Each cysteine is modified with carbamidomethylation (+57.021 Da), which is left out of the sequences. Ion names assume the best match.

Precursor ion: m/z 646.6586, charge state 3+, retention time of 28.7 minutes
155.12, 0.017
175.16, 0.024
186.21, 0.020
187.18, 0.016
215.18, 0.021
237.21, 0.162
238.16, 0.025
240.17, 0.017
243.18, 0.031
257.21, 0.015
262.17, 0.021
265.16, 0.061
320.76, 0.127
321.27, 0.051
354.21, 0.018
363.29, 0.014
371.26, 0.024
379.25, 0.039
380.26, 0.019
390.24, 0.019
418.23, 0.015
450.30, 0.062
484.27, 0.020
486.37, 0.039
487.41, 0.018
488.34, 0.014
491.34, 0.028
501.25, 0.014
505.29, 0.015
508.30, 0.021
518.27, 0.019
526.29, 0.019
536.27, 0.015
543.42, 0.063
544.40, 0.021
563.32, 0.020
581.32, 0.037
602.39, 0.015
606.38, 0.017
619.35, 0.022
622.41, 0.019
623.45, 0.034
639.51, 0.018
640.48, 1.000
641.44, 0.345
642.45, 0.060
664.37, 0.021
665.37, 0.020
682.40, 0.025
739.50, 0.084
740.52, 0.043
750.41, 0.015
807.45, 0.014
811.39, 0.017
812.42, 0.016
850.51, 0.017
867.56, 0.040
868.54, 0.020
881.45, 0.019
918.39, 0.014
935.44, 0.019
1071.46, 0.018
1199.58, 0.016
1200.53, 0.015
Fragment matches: y(1) +R = 175.16, y(4) +PTL = 486.37, y(5) +G = 543.42, y(6) +P = 640.48, y(6)^2+ = 320.76, y(7) +V = 739.50, y(8) +Q = 867.56, b(2) +TY = 265.16, b(3) +N = 379.25, b(4) +A = 450.30, b(5) +M = 581.32, b(6) +T = 682.40, b(10) = 1199.58, y(3)-H2O = 371.26, y(6)-NH3 = 623.45, b(6)-H2O = 664.37, a(2) = 237.21, y(5) isotope = 544.40, y(6) isotope = 641.44, y(7) isotope = 740.52, y(8) isotope = 868.54, b(10) isotope = 1200.53
Likeliest peptide: TYNAMTFNQQVPGPTLR (99%)
Calculated mass: 1936.9465 Da; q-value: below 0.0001; Organism: Nitrosopumilus maritimus; Stretches of unproven order: T1-Y2, F7-Q9, P14-L16

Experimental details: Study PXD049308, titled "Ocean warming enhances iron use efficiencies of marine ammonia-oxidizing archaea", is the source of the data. Taxon: Nitrosopumilus maritimus SCM1. Sample details: strain: SCM1; material: whole cells; medium: trace metal clean medium with 1 mM ammonia. Proteolysis was carried out with trypsin. The peptides were measured on Orbitrap Fusion. The fragment scans are low resolution (about ±0.5 m/z).